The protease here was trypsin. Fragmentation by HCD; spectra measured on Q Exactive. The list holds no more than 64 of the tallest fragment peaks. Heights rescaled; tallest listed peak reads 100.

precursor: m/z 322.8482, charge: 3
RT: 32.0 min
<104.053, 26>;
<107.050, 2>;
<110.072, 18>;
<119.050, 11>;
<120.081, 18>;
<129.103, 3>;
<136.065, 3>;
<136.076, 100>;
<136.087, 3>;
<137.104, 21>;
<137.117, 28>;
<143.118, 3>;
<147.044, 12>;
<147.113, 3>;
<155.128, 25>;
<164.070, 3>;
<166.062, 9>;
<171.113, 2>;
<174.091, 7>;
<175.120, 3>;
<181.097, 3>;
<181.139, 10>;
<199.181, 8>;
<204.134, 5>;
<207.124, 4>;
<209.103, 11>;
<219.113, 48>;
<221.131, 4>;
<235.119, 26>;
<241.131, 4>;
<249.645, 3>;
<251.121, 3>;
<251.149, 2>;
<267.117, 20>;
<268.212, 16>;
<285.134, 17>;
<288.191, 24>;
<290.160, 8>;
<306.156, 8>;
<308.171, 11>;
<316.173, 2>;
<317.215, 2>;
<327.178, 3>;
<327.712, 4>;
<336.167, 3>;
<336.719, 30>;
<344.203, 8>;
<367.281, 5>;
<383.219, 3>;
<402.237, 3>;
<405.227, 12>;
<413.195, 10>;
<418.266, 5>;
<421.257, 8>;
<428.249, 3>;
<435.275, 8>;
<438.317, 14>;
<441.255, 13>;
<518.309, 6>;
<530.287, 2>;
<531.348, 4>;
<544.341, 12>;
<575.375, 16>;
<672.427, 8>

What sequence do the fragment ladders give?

Precursor: m/z 322.8482; charge: 3+; neutral mass: 965.523 Da.

The y-ion series, read from the C-terminus, with a start of 19.018 (water plus a proton):
y1 155.128: +136.110 = K(+8.01)
y2 268.212: +113.084 = L/I
y3 367.281: +99.069 = V
y4 438.317: +71.036 = A
y5 575.375: +137.058 = H
y6 672.427: +97.052 = P
Gap between the last y ion and the whole peptide (MH+): 294.10 = a gap that could be F + M(+15.99), or M + Y

These singly charged ions give only part of the sequence: (294.10 Da)PHAVLK(+8.01). Any L could be I.

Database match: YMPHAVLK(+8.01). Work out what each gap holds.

294.10 Da is YM, whose residues add up to 294.104.
Total: 965.525 Da calculated, 965.523 Da from the precursor.

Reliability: 99%
Peak labels:
104.053  imm M
110.072  imm H
136.076  imm Y
137.117  y1-18
143.118  int(AV-28)
155.128  y1
171.113  int(AV)
207.124  int(PH-28)
209.103  int(HA)
235.119  int(PH)
267.117  a2
268.212  y2
288.191  y5^2
306.156  int(PHA)
308.171  int(HAV)
336.719  y6^2
367.281  y3
402.237  y7^2
405.227  int(PHAV)
421.257  int(HAVL)
438.317  y4
518.309  int(PHAVL)
575.375  y5
672.427  y6